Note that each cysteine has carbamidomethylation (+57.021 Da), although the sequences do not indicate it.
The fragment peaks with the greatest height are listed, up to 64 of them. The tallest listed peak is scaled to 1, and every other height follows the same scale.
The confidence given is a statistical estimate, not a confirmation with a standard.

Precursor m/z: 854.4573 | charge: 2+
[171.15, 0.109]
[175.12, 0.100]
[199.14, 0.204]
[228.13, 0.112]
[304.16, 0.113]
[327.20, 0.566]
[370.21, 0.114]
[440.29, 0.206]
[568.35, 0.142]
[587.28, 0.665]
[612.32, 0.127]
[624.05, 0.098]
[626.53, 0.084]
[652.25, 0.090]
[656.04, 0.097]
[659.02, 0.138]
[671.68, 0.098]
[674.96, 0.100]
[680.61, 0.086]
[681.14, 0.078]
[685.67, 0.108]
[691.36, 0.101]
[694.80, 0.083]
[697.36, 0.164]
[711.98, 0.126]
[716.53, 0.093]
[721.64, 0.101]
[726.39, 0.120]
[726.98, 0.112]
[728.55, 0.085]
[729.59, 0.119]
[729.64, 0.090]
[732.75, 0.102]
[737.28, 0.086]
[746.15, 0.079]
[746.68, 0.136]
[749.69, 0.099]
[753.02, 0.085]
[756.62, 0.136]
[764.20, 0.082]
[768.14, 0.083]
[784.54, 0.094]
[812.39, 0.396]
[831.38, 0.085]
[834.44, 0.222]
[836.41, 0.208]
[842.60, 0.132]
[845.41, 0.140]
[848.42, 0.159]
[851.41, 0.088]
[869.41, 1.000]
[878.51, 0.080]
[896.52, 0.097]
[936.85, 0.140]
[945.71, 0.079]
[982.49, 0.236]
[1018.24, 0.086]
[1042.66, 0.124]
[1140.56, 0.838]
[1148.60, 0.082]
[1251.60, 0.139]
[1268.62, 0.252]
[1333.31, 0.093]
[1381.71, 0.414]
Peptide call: VVQLQGTLGPQPGEER
Estimated confidence: firm, 99%
Mods: none
Molecular formula: C73H122N22O25
Monoisotopic mass: 1706.8951 Da
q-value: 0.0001
From protein: Tyrosine kinase-like (TKL) protein (TGME49_234970, S8GEB4)
Neutral mass: 1706.900 Da
Order not shown by the fragments: G6-T7, P10-Q11, P12-E14
Fragment annotation: 171.15: a2, 175.12: y1, 199.14: b2, 228.13: VQ internal, 304.16: y2, 327.20: b3, 370.21: QLQ internal, 440.29: b4, 568.35: b5, 587.28: y5, 691.36: y13(2+), 812.39: y7, 869.41: y8, 878.51: b9-H2O, 896.52: b9, 982.49: y9, 1140.56: y11, 1251.60: y12-NH3, 1268.62: y12, 1381.71: y13

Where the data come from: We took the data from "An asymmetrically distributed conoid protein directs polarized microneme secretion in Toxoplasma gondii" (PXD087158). The biological material was derived from Toxoplasma gondii ME49. Peptides were generated by digestion with trypsin.